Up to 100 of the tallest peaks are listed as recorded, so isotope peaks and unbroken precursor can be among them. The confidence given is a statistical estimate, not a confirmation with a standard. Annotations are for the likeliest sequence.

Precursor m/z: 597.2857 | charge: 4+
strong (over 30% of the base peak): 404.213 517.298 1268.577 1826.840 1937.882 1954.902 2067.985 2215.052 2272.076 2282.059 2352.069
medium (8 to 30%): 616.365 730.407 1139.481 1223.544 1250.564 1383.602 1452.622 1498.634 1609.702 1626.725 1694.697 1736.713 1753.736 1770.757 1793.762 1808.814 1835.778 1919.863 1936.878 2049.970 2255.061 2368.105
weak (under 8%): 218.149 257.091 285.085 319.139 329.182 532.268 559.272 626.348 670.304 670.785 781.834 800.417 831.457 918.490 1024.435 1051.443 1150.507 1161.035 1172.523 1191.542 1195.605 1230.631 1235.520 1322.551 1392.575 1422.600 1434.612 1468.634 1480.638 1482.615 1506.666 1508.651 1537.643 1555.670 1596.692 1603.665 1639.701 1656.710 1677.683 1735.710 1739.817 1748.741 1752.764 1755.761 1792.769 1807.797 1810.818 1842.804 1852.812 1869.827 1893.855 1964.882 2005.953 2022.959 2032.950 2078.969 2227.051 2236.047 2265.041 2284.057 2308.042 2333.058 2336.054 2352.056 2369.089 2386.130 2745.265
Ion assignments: 218.149 [y2 +AK]; 404.213 [y4 +GE]; 517.298 [y5 +L]; 616.365 [y6 +V]; 730.407 [y7 +N]; 831.457 [y8 +T]; 918.490 [y9 +S]; 1230.631 [y12 +PSQ]; 1383.602 [y13 +D[+37.9469]]; 1498.634 [y14 +D]; 1626.725 [y15 +K]; 1739.817 [y16 +L]; 1826.840 [y17 +S]; 1954.902 [y18 +Q]; 2067.985 [y19 +I]; 2215.052 [y20 +F]; 2272.076 [y21 +G]; 319.139 [b3 +NGF]; 1468.634 [b13]; 1555.670 [b14 +S]; 1656.710 [b15 +T]; 1770.757 [b16 +N]; 1869.827 [b17 +V]; 329.182 [y3-H2O]; 1609.702 [y15-NH3]; 1936.878 [y18-H2O]; 1937.882 [y18-NH3]; 2049.970 [y19-H2O]; 2255.061 [y21-NH3]; 1639.701 [b15-NH3]; 1753.736 [b16-NH3]; 1852.812 [b17-NH3]; 1964.882 [b18-H2O]; 2386.130 [precursor]
ID: NGFIQSLKDDPSQSTNVLGEAK plus a calcium ion in place of two protons (+37.947 Da), site not determined (confidence 0.90)
Organism: Staphylococcus aureus
Precursor neutral mass: 2385.114 Da

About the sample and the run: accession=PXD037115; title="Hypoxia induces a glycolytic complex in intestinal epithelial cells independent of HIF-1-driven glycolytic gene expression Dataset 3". The sample material stems from Homo sapiens. Conditions of this sample: strain: Caco-2; material: cells. Peptides were generated by digestion with trypsin. Acquisition instrument: Q Exactive. Peaks come from MaxQuant's processed lists, in which most multiply charged fragments are given as 1+.